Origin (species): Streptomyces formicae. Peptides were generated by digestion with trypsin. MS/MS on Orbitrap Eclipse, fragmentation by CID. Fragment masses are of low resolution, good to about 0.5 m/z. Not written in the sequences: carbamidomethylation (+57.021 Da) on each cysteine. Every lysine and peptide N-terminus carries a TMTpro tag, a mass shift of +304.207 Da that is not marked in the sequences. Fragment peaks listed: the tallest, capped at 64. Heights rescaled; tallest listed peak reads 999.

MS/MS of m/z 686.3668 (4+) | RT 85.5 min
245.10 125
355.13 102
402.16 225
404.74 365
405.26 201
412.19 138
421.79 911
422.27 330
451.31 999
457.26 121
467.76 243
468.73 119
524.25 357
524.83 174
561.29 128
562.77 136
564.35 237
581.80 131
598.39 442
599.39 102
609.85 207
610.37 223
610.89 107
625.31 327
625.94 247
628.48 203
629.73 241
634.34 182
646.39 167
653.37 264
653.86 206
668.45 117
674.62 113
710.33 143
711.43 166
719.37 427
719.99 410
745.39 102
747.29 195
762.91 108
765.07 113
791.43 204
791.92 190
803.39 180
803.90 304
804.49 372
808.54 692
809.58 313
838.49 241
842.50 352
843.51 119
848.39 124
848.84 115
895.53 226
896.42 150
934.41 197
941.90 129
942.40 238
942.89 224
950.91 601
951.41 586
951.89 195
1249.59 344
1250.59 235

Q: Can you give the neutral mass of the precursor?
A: M = (m/z − 1.00728) × 4 = 2741.438 Da.

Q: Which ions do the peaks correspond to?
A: 451.31 -> y1 +K; 598.39 -> y2 +F; 745.39 -> y3 +F; 842.50 -> y4 +P; 421.79 -> y4 2+; 457.26 -> y5 2+ +A; 719.37 -> y10 2+; 762.91 -> y11 2+ +S; 791.43 -> y12 2+ +G; 848.39 -> y13 2+ +N; 803.39 -> b5; 934.41 -> b6 +M; 653.37 -> b10 2+; 950.91 -> b16 2+; 895.53 -> y5-H2O; 599.39 -> y2 isotope; 843.51 -> y4 isotope; 896.42 -> y5-H2O isotope

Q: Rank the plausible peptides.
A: DANVVMINGSPTDPNAPFFK (99%)

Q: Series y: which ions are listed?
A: y1, y2, y3, y4, y5, y10, y11, y12 and y13.

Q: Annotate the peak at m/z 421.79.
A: Ion: y4 2+. m/z: 421.79. Corresponds to the last 4 residues (PFFK), charge 2+.